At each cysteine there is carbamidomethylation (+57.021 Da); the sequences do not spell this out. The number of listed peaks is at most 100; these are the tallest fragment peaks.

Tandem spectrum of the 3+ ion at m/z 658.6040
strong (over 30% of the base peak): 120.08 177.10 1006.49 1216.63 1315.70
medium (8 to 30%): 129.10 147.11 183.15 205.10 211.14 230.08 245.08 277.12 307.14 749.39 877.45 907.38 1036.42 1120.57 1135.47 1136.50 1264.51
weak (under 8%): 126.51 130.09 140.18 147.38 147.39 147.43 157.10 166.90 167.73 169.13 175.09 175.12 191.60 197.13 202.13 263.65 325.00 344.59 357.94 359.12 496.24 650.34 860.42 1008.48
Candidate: GFNDEFEVECNHYADK (probable, 90%)
Modified residues: only the fixed ones
Molecular formula: C85H116N22O31S
Calculated monoisotopic mass: 1972.7898 Da
Precursor mass error: +0.2 ppm
Backbone bonds with an ion: 7 of 15
Precursor neutral mass: 1972.790 Da
Peak labels:
- y1, 147.11
- y4, 496.24
- y7, 907.38
- y8, 1036.42
- y9, 1135.47
- y10, 1264.51
- b2, 205.10
- y1-H2O, 129.10
- y1-NH3, 130.09
- a2, 177.10
- immonium F, 120.08

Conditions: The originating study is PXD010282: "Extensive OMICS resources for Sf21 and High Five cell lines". Species listed for the study: Spodoptera frugiperda and Trichoplusia ni. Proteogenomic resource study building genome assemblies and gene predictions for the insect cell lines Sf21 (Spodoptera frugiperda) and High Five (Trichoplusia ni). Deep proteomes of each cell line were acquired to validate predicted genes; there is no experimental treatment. Sample details: strain: High Five; material: cells; extract: tryptic peptides, high pH reversed-phase prefractionated; method: MaxQuant Andromeda peak list, HCD FTMS. Enzyme used for proteolysis: trypsin. Fragments with a clear isotope pattern were recalculated as singly charged ions.